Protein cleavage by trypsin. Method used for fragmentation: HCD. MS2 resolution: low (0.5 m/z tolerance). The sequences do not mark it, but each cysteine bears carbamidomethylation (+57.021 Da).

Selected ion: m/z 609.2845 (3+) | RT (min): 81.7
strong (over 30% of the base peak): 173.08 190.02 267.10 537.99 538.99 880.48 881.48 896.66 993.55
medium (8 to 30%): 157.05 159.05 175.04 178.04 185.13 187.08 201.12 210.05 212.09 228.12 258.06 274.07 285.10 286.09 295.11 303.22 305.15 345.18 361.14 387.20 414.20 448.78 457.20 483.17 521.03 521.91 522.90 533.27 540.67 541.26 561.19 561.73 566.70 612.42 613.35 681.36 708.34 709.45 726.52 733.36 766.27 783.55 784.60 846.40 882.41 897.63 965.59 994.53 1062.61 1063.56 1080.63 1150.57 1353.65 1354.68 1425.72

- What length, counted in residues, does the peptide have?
  17 amino acid residues.

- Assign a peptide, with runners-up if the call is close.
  {"FFEHFGDLSSADAVLGN": 0.99}

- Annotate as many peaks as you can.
  173.08 (y2-NH3), 190.02 (y2), 267.10 (a2), 295.11 (b2), 303.22 (y3), 533.27 (a4), 540.67 (b9 2+), 561.19 (b4), 708.34 (b5), 709.45 (b5 isotope), 880.48 (b7), 881.48 (b7 isotope), 993.55 (b8), 994.53 (b8 isotope), 1080.63 (b9), 1353.65 (b12)